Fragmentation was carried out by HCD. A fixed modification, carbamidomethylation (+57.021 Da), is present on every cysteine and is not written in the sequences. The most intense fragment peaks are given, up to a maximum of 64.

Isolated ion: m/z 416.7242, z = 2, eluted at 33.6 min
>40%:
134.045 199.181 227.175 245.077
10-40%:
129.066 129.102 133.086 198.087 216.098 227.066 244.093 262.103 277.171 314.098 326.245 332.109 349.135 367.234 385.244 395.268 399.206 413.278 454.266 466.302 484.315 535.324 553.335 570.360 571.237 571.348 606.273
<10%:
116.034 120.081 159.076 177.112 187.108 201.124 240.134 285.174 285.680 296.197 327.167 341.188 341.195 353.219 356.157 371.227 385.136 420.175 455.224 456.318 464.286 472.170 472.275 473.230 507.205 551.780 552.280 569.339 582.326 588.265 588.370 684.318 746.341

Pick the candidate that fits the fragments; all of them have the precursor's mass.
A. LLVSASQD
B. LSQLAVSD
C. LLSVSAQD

A, that is, LLVSASQD.

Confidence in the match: 0.99
Peak assignments:
116.034	y1-H2O
134.045	y1
159.076	internal SA
187.108	internal VS
198.087	internal SQ-H2O
199.181	a2
216.098	internal SQ
227.175	b2
244.093	y2-H2O
245.077	y2-NH3
262.103	y2
326.245	b3
332.109	y3-NH3
349.135	y3
371.227	internal LVSA
395.268	b4-H2O
413.278	b4
420.175	y4
456.318	a5
466.302	b5-H2O
484.315	b5
507.205	y5
553.335	b6-H2O
571.348	b6
588.265	y6-H2O
606.273	y6